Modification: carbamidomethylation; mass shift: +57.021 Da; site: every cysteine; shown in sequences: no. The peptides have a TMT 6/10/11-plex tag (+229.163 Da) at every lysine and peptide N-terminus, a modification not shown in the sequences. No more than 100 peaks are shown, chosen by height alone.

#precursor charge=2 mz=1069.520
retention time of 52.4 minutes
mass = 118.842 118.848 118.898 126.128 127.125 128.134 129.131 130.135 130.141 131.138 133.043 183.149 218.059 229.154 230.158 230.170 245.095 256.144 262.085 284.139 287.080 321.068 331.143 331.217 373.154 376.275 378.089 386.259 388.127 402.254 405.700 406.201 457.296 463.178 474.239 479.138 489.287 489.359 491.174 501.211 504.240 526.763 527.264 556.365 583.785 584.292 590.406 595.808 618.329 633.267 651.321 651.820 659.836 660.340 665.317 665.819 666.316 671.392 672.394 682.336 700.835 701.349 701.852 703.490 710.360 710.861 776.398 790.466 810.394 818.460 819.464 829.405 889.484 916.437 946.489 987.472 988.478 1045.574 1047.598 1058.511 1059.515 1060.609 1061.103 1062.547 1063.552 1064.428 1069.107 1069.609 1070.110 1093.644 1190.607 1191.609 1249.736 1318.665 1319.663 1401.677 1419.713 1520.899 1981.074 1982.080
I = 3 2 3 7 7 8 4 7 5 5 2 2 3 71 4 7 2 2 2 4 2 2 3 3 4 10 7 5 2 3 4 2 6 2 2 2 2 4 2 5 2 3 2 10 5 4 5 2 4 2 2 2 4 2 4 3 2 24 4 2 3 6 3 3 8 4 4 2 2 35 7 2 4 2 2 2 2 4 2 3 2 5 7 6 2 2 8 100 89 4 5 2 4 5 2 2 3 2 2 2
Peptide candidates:
- GVAVDFPM(ox)QQTCCGLPL - 99%
Mods: oxidation on M8
Chemical formula: C89[13C]4H149N22[15N]O28S3
Theoretical neutral mass: 2137.0209 Da
Explained intensity: 42%
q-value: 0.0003
Measured neutral mass: 2137.025 Da
Residues the ladder does not order: G1-V2, P7-M8, C12-L15, P16-L17
Peaks accounted for: 126.128 = tag reporter; 127.125 = tag reporter; 128.134 = tag reporter; 129.131 = tag reporter; 130.135 = tag reporter; 130.141 = tag reporter; 131.138 = tag reporter; 133.043 = imm C(cam); 218.059 = internal CG; 229.154 = y2+; 230.158 = y2+ M+1; 230.170 = cleaved tag; 245.095 = internal PM(ox); 262.085 = internal TC; 321.068 = internal CC; 331.143 = internal CGL; 373.154 = internal PM(ox)Q; 378.089 = internal CCG; 386.259 = b2+; 457.296 = b3+; 479.138 = internal TCCG; 491.174 = internal CCGL; 501.211 = internal PM(ox)QQ; 556.365 = b4+; 671.392 = b5+; 672.394 = b5+ M+1; 790.466 = a6+; 818.460 = b6+; 819.464 = b6+ M+1; 1062.547 = b8+; 1063.552 = b8+ M+1; 1190.607 = b9+; 1191.609 = b9+ M+1; 1318.665 = b10+; 1319.663 = b10+ M+1; 1419.713 = b11+

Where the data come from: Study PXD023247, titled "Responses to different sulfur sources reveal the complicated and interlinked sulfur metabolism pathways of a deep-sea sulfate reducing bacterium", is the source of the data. Sample source (organism): Oceanidesulfovibrio marinus. Digestion: trypsin. MS2 spectra: HCD, acquired on Q Exactive Plus.